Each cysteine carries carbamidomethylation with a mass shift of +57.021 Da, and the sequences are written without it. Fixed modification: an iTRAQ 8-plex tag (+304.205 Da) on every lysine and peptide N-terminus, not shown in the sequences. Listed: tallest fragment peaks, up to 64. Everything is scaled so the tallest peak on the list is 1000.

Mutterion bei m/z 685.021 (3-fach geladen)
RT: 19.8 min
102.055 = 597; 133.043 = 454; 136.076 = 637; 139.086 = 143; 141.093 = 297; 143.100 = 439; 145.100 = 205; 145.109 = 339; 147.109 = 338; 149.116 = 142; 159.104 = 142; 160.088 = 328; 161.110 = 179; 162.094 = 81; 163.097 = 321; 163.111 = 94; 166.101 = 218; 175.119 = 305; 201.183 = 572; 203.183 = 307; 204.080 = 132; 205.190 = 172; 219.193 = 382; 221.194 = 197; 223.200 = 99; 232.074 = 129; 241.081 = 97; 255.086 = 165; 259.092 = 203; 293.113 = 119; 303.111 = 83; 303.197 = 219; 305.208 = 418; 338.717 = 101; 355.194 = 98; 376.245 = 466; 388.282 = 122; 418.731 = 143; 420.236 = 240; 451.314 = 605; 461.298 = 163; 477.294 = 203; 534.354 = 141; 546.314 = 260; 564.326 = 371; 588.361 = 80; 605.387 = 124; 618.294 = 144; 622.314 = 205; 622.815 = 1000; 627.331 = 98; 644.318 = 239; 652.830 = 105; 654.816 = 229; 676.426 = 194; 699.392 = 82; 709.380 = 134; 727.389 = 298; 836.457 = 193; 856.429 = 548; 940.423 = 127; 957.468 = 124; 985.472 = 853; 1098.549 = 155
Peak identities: 376.245 is b1 | 477.294 is b2 | 564.326 is b3 | 727.389 is b4 | 856.429 is b5 | 985.472 is b6 | 1098.549 is b7 | 546.314 is b3-H2O | 709.380 is b4-H2O | 699.392 is a4 | 303.111 is internal-CAA | 102.055 is imm(E) | 133.043 is imm(C(cam)) | 136.076 is imm(Y) | 305.208 is cleaved tag
Candidate sequences:
  ATSYEEICAAMKA, near certain
Mods: only the fixed ones
Chemical formula: C74[13C]14H145N21[15N]2O28S2
Calculated mass: 2052.0481 Da
Intensity explained: 34%
Bonds covered: 7 of 12
Protein's organism: Microcystis aeruginosa
Neutral mass: 2052.041 Da
Cleavage: one end was not made by the enzyme

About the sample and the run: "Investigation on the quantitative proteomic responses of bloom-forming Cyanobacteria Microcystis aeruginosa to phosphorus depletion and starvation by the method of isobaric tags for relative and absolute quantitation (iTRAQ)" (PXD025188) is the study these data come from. Sample origin: Microcystis aeruginosa. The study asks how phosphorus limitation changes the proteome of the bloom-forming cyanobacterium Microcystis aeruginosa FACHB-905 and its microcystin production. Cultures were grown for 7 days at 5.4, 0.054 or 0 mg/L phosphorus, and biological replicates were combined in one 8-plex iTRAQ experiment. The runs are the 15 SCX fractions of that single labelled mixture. Recorded for this sample: strain: FACHB-905; material: cells; medium: BG-11 with varied phosphorus; time: 7 days; mixed conditions: phosphorus 5.4 mg/L (2 replicates), 0.054 mg/L (3 replicates), 0 mg/L (3 replicates); fraction: SCX fraction 6. Digested with trypsin. Tandem mass spectra were obtained on Q Exactive HF by means of HCD fragmentation.